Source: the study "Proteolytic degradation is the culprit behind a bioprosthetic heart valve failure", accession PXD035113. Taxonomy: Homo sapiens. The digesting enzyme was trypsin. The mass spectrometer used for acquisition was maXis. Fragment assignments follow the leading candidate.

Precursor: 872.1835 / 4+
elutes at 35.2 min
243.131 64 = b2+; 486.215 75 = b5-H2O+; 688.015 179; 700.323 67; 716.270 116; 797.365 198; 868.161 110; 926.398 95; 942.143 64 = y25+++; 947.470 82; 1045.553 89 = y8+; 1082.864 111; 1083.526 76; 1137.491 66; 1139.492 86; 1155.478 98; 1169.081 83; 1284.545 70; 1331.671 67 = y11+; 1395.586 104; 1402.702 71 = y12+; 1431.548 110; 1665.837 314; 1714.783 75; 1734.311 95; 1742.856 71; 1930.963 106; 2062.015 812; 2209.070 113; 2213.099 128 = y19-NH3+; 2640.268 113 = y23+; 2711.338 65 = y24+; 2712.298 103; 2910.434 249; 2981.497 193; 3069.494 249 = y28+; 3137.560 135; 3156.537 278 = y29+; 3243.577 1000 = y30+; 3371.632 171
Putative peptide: IESSSASLAN(+0.98)GHTLDLNC(+57.02)LVASQAPHTITWYK (about even); IESSSASLANGHTLDLNC(+57.02)LVASQAPHTITWYK isolated at M+1 (less likely); IESSSASLANGHTLDLN(+0.98)C(+57.02)LVASQAPHTITWYK (less likely)
Protein match: Basement membrane-specific heparan sulfate proteoglycan core protein (HSPG2, P98160)
Location: 2538-2569
Neutral mass: 3484.705 Da